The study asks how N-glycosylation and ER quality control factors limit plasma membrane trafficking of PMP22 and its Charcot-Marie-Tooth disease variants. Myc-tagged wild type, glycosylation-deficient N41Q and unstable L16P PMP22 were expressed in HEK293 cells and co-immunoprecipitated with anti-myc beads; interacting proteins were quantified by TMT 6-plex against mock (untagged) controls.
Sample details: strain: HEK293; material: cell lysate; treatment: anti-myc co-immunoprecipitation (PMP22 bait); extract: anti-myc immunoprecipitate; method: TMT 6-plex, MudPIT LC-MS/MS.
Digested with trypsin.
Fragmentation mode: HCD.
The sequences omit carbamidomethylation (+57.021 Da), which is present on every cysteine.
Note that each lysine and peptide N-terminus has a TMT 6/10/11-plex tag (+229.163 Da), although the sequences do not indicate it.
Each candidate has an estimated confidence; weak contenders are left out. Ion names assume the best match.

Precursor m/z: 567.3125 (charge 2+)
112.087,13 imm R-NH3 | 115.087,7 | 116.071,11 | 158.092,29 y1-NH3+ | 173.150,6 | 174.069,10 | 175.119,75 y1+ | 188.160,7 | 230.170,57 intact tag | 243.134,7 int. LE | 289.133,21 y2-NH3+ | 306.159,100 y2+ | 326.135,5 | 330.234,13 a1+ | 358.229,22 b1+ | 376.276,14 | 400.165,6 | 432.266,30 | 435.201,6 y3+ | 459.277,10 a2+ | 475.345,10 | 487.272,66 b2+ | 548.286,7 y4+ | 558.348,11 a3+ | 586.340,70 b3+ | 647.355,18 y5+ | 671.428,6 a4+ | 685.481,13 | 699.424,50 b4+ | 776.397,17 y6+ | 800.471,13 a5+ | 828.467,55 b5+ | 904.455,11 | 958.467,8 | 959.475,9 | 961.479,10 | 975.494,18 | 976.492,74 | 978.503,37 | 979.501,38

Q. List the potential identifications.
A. {"QEVLEMR": "99%"}

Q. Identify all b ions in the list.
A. b1, b2, b3, b4 and b5.